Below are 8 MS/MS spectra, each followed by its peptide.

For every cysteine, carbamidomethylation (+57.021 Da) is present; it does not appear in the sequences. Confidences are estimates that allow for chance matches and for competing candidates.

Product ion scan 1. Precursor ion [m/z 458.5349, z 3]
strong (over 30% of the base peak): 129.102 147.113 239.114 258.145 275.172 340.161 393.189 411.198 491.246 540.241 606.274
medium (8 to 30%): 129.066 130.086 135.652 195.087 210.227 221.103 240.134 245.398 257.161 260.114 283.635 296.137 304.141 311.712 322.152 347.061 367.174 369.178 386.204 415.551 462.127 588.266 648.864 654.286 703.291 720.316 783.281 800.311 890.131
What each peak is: y1-H2O+ (129.10); y1-NH3+ (130.09); y1+ (147.11); b2-H2O+ (221.10); b2+ (239.11); y2-H2O+ (257.16); y2-NH3+ (258.15); y2+ (275.17); b3-H2O+ (322.15); b3+ (340.16); y3-H2O+ (386.20); b4-H2O+ (393.19); b4+ (411.20); y4+ (491.25); b5+ (540.24); y5-H2O+ (588.27); y5+ (606.27); b6+ (654.29); y6-NH3+ (703.29); y6+ (720.32)
Plausible peptides:
* HTTAENNDSEQK (confidence 99%)
Cleavages seen: 9 of 11
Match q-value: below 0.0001

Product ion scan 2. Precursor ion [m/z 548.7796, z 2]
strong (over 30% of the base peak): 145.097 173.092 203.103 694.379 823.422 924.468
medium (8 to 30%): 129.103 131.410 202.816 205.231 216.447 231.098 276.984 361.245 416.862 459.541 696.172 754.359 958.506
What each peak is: y1-H2O+ (129.10); a2+ (145.10); b2+ (173.09); internal TE-CO (203.10); internal TE (231.10); y3+ (361.25); y6+ (694.38); y7+ (823.42); y8+ (924.47)
Plausible peptides:
* TATEFADLTK (confidence 90%)
Cleavages seen: 4 of 9
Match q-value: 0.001

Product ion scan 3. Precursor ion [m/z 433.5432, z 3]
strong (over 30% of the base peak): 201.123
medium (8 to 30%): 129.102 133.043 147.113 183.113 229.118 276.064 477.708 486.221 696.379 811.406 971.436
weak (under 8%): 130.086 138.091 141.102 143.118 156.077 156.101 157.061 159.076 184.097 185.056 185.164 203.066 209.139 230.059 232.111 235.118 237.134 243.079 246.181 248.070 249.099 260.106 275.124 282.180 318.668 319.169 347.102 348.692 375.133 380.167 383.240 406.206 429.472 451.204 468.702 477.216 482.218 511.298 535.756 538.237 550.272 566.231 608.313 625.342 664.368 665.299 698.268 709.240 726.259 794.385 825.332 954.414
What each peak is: y1-H2O+ (129.10); y1-NH3+ (130.09); immonium C(cam) (133.04); y1+ (147.11); a2+ (201.12); internal HV-CO (209.14); b2+ (229.12); internal VC-CO (232.11); internal HV (237.13); y2+ (246.18); internal CD-CO (248.07); internal VC (260.11); internal CD (276.06); internal CDA (347.10); y6++ (348.69); internal VCD (375.13); internal NQH (380.17); y3+ (383.24); y7++ (406.21); internal ANQH (451.20); y8-H2O++ (477.22); y8-NH3++ (477.71); y8++ (486.22); y4+ (511.30); y9++ (535.76); y5-NH3+ (608.31); y5+ (625.34); y6+ (696.38); y7-NH3+ (794.39); y7+ (811.41); y8-NH3+ (954.41); y8+ (971.44)
Plausible peptides:
* DLVCDANQHVK (confidence 99%)
Cleavages seen: 9 of 10
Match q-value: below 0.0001

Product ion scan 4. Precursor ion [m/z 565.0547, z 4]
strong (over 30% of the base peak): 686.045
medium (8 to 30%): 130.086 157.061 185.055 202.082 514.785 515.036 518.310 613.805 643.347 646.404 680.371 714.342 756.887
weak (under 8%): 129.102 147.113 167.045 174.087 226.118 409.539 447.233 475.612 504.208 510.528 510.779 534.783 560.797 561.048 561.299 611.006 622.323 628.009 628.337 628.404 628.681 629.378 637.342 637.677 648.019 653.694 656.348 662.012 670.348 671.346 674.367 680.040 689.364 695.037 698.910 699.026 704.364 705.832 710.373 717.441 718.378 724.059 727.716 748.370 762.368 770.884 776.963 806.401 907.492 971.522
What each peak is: y1-H2O+ (129.10); y1-NH3+ (130.09); y1+ (147.11); a2+ (174.09); b2-NH3+ (185.06); b2+ (202.08); internal PQ (226.12); internal PQYD (504.21); y17++++ (514.79); y17++++ isotope (515.04); y13+++ (518.31); precursor-NH3++++ (560.80); precursor-NH3++++ isotope (561.05); precursor-NH3++++ 2nd isotope (561.30); y15+++ (611.01); b16+++ (622.32); y5-NH3+ (629.38); y5+ (646.40); y16+++ (653.69); b17+++ (671.35); y17+++ (686.05); y12++ (698.91); b18+++ (704.36); b12-NH3++ (705.83); b12++ (714.34); y6+ (717.44); y18+++ (724.06); b13-NH3++ (762.37); b13++ (770.88); y13++ (776.96); b14++ (806.40); y15-NH3++ (907.49); y16-NH3++ (971.52)
Plausible peptides:
* SNPQYDRPRQANLAPRFVK (confidence 99%)
Cleavages seen: 12 of 18
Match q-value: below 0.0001

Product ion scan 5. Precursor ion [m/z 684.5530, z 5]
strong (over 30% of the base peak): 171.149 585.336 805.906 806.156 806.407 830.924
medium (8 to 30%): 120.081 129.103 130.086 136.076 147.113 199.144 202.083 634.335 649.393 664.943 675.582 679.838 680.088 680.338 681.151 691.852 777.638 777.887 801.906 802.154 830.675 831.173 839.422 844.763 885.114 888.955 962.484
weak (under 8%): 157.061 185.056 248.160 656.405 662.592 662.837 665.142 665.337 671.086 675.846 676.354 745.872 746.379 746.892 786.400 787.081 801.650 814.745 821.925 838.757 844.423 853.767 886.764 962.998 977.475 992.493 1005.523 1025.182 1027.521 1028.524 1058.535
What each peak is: immonium F (120.08); y1-H2O+ (129.10); y1-NH3+ (130.09); immonium Y (136.08); y1+ (147.11); a2+ (171.15); b2+ (199.14); y2+ (248.16); y11++ (634.34); precursor-NH3^5 (681.15); y12++ (691.85); y21+++ (814.75); y14++ (821.93); b15++ (888.96); b16++ (962.48)
Plausible peptides:
* VVIQRHEDNLRTEGEFIDLTVRNDYSATK (confidence 90%)
Cleavages seen: 8 of 28
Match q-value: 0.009

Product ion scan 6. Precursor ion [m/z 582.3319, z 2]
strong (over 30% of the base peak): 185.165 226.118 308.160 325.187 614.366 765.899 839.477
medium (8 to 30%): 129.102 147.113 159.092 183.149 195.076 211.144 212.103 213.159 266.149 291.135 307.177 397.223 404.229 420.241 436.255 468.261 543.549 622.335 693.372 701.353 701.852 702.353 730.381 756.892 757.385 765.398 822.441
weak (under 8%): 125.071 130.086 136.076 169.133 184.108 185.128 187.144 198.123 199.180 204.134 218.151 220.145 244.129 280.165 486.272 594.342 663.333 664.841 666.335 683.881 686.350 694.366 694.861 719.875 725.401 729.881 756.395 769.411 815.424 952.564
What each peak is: y1-H2O+ (129.10); y1-NH3+ (130.09); y1+ (147.11); immonium W (159.09); internal PI-CO (183.15); a2+ (184.11); b2-NH3+ (195.08); internal PQ-CO (198.12); internal PI (211.14); b2+ (212.10); y2+ (218.15); internal PQ (226.12); b3-H2O+ (307.18); b3-NH3+ (308.16); b3+ (325.19); internal PLW (397.22); y3+ (404.23); y7++ (420.24); internal PIPQ (436.26); internal PLWA (468.26); y5+ (614.37); internal PQPLW (622.34); internal PQPLWA (693.37); y6-NH3+ (725.40); y7+ (839.48); y8+ (952.56)
Plausible peptides:
* NPIPQPLWAK (confidence 99%)
Cleavages seen: 6 of 9
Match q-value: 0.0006

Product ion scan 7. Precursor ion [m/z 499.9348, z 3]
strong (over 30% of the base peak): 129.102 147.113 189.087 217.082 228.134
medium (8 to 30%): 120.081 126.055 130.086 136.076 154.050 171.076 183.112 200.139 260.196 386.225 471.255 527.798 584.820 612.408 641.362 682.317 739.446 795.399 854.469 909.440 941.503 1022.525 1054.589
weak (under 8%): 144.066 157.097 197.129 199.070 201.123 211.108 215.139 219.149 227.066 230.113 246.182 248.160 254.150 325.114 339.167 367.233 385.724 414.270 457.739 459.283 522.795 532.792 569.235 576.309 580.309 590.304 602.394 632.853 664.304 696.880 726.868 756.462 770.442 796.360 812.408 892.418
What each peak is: y1-H2O+ (129.10); y1-NH3+ (130.09); y1+ (147.11); internal LS-H2O (183.11); a2+ (189.09); b2-H2O+ (199.07); internal LN-CO (200.14); internal LS (201.12); b2+ (217.08); internal LN (228.13); internal TQ (230.11); y2+ (260.20); y8++ (471.26); y9++ (527.80); y10-NH3++ (576.31); y10++ (584.82); y11-NH3++ (632.85); y11++ (641.36); y12-H2O++ (696.88); y6+ (739.45); y7+ (854.47); y8+ (941.50); y9+ (1054.59)
Plausible peptides:
* SELNLSDHTQIIK (confidence 99%)
Cleavages seen: 8 of 12
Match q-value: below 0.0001

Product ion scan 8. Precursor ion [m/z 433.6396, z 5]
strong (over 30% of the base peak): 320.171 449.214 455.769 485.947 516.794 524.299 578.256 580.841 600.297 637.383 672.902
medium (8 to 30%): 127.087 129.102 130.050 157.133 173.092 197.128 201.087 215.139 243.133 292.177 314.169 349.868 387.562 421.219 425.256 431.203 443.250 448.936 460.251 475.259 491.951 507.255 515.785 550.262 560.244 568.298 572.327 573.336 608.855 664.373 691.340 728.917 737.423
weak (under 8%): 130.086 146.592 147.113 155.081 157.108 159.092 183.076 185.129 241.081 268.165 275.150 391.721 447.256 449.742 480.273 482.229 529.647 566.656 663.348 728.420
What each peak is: y1-H2O+ (129.10); y1-NH3+ (130.09); y1+ (147.11); internal AI-CO (157.13); internal EA-CO (173.09); internal EA-H2O (183.08); internal AI (185.13); internal EA (201.09); internal EL-CO (215.14); internal EL (243.13); a2+ (292.18); internal LEA (314.17); b2+ (320.17); y8+++ (349.87); y9+++ (387.56); a3+ (421.22); y10+++ (425.26); b3-H2O+ (431.20); y7-NH3++ (447.26); y11+++ (448.94); b3+ (449.21); y7++ (455.77); y12+++ (491.95); y8-NH3++ (515.79); y8++ (524.30); y13+++ (529.65); a4+ (550.26); b4-H2O+ (560.24); y9-NH3++ (572.33); b4+ (578.26); y9++ (580.84); y10++ (637.38); a5+ (663.35); y11++ (672.90); b5+ (691.34); y12-H2O++ (728.42); y12-NH3++ (728.92); y12++ (737.42)
Plausible peptides:
* RYEELEAIIHSLRNHRK (confidence 99%)
Cleavages seen: 10 of 16
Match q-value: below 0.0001

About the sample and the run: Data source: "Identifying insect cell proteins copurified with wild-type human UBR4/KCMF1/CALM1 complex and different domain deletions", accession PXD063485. Material from Trichoplusia ni was analysed. Digestion enzyme: trypsin. The fragmentation method was HCD, and the measurements were made on Orbitrap Exploris 480.